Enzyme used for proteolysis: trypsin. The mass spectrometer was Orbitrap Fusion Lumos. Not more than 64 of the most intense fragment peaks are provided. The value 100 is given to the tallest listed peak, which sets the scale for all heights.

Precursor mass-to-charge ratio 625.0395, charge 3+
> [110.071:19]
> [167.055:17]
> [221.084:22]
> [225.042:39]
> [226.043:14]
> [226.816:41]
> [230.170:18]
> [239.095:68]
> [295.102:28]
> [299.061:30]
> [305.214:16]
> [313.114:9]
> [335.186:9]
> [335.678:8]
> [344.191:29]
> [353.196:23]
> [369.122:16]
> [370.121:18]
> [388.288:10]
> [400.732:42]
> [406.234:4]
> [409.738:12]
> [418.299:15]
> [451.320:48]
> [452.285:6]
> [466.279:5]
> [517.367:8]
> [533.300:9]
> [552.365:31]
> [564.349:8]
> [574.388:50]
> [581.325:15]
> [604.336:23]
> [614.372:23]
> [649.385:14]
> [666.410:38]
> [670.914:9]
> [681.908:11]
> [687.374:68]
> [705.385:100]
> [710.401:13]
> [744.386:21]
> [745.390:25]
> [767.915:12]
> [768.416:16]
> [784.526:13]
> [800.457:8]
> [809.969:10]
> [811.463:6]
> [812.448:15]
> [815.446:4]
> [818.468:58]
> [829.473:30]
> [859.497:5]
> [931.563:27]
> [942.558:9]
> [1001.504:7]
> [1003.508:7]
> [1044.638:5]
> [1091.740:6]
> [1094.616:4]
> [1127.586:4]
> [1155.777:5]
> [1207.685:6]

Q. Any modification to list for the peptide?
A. Yes. Mods: a TMTpro tag on the N-terminus and a TMTpro tag on K12.

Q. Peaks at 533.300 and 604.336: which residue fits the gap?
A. Gap of 71.036 observed, consistent with residue mass 71.037 for alanine (A).

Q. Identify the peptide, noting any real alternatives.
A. [TMTpro]-GNGATILLYNTK[TMTpro]
Posterior probability: 0.99

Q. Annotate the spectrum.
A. 305.214 is intact tag, 406.234 is y4-H2O(2+), 451.320 is y1, 533.300 is b3, 552.365 is y2, 604.336 is b4, 649.385 is y3-NH3, 666.410 is y3, 670.914 is y9(2+), 687.374 is b5-H2O, 705.385 is b5, 800.457 is b6-H2O, 811.463 is y4-H2O, 812.448 is y4-NH3, 818.468 is b6, 829.473 is y4, 942.558 is y5, 1044.638 is b8